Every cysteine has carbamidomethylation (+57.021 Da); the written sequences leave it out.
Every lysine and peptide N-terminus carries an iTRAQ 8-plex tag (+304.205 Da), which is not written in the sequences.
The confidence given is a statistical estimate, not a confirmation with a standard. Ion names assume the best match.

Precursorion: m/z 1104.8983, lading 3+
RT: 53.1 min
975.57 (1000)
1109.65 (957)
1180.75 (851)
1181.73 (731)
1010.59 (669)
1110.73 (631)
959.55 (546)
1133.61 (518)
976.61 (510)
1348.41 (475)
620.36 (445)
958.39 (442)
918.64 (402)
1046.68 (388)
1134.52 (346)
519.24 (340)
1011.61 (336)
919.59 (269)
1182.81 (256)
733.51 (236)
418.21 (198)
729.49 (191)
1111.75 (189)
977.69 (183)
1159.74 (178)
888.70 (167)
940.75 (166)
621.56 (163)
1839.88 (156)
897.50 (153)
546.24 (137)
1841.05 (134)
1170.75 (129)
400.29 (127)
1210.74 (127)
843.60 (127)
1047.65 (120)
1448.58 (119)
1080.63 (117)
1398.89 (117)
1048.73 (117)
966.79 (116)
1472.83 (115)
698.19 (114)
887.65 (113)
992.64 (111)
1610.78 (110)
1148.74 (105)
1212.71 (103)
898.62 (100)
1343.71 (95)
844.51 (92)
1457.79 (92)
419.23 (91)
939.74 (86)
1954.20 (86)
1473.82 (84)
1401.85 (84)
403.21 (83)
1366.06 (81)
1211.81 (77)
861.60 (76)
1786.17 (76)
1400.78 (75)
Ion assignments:
y9+	975.57
b7+	1109.65
b8+	1180.75
b8+ iso1	1181.73
b6+	1010.59
b7+ iso1	1110.73
y11+	1133.61
y5+	620.36
y8+	918.64
y10+	1046.68
y11+ iso1	1134.52
y4+	519.24
b6+ iso1	1011.61
y8+ iso1	919.59
y6+	733.51
y3+	418.21
b3+	729.49
y5+ iso1	621.56
b5+	897.50
y3-H2O+	400.29
y10+ iso1	1047.65
b25++	1448.58
b6-H2O+	992.64
b12+	1610.78
b5+ iso1	898.62
y13-H2O+	1343.71
y14-NH3+	1457.79
y7+	861.60
Candidates, best first:
* YM[+15.9949]NPAIVAPDAFDIIDLSAGGQLTTDQR: confident
Molecular formula: C138[13C]7H230N37[15N]O48S; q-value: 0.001; Neutral mass: 3311.673 Da; Residues whose order the peaks leave open: Y1-N3, P4-A5, P9-F12, D13-L17, D26-R28

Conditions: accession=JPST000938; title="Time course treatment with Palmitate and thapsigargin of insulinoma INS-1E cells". Sample source (organism): Rattus rattus. Recorded for this sample: material: INS-1E insulinoma cells; strain: INS-1E. The peptides result from digestion with trypsin. Mass spectrometer: LTQ Orbitrap Velos. Fragmentation method: CID. Fragment tolerance: 0.5 m/z.